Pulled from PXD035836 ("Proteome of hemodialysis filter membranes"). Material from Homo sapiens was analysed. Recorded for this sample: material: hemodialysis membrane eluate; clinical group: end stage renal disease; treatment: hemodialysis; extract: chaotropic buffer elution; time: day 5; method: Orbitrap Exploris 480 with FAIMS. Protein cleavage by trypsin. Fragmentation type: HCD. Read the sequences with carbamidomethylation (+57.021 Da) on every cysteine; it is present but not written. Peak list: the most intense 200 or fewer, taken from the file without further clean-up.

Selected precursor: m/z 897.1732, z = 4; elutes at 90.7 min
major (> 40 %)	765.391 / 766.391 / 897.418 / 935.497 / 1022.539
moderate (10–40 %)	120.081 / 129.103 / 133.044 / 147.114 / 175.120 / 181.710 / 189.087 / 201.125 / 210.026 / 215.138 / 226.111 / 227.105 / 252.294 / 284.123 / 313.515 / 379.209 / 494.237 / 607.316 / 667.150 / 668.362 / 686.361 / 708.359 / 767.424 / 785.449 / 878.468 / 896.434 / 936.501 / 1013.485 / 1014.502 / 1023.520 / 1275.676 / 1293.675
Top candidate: EVTKEVVTSEDGSDCPEAMDLGTLSGIGTLDGFR
P(correct): 90%
Alternatives: nothing close
Formula: C149H241N39O59S2; Monoisotopic mass: 3584.6498 Da; Precursor mass error: +3.9 ppm; Share of listed intensity explained: 67%; Cleavages seen: 12 of 33; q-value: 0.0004; Protein match: Fibrinogen alpha chain (FGA, P02671); Location: 477-510; Order not fixed by the main ion series: E1-V6, T8-L21, G22-L24, G32-F33
Annotated peaks: 120.081 (Imm-F); 133.044 (Imm-C(cam)); 175.120 (y1); 189.087 (int. TS); 201.125 (a2); 215.138 (int. TL); 227.105 (int. PE); 379.209 (y3); 494.237 (y4); 607.316 (y5); 668.362 (b6-18); 686.361 (b6); 708.359 (y6); 765.391 (y7); 766.391 (y7 M+1); 767.424 (b7-18); 785.449 (b7); 878.468 (y8); 935.497 (y9); 936.501 (y9 M+1); 1022.539 (y10); 1275.676 (y13-18); 1293.675 (y13)